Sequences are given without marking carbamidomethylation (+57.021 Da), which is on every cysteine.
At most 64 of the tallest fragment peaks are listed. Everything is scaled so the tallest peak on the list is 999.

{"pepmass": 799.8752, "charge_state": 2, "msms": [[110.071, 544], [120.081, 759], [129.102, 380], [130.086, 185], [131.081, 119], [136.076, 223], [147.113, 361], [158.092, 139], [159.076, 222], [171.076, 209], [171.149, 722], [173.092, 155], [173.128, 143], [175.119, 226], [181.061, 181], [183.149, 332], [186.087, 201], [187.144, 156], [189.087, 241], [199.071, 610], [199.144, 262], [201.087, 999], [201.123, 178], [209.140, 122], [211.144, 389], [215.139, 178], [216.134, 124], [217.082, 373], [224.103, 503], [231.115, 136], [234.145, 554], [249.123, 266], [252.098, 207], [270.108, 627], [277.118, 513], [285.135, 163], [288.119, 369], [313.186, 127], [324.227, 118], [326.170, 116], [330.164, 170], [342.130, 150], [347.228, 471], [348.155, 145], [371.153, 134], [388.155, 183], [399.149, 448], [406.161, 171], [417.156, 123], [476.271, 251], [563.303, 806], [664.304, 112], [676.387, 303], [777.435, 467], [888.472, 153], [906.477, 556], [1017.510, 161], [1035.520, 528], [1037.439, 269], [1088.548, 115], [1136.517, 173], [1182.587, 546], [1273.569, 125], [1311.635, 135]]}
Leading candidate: ESAEFEETISELSK (high)
Modifications: none | Elemental formula: C68H107N15O29 | Explained intensity: 67% | Bond coverage: 12 of 13 | Source protein: G kinase-anchoring protein 1 (LOC118273922, A0A2H1VVD9) | Precursor neutral mass: 1597.736 Da | Residues the ladder does not order: E1-S2
Peak annotations: y1 (147.113), y2 (234.145), y3 (347.228), y4 (476.271), y5 (563.303), y6 (676.387), y7 (777.435), y8 (906.477), y9 (1035.520), y10 (1182.587), y11 (1311.635), b2 (217.082), b3 (288.119), y1-H2O (129.102), y1-NH3 (130.086), y2-H2O (216.134), y8-H2O (888.472), y9-H2O (1017.510), b2-H2O (199.071), b3-H2O (270.108), b4-H2O (399.149), a2 (189.087), internal-SA-CO (131.081), internal-SA (159.076), internal-AE-CO (173.092), internal-IS-CO (173.128), internal-TI-CO (187.144), internal-AE (201.087), internal-IS (201.123), internal-TI (215.139), internal-EF-CO (249.123), internal-EF (277.118), internal-ISE (330.164), internal-AEF (348.155), internal-EFE (406.161), immonium F (120.081)

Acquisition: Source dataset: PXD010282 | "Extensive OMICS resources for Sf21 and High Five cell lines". The study's record names Spodoptera frugiperda and Trichoplusia ni. Conditions of this sample: strain: Sf21; material: cells; extract: tryptic peptides, high pH reversed-phase prefractionated; method: MaxQuant Andromeda peak list, HCD FTMS. Digested with trypsin. Charge deconvolution was applied to those fragments whose charge was readable.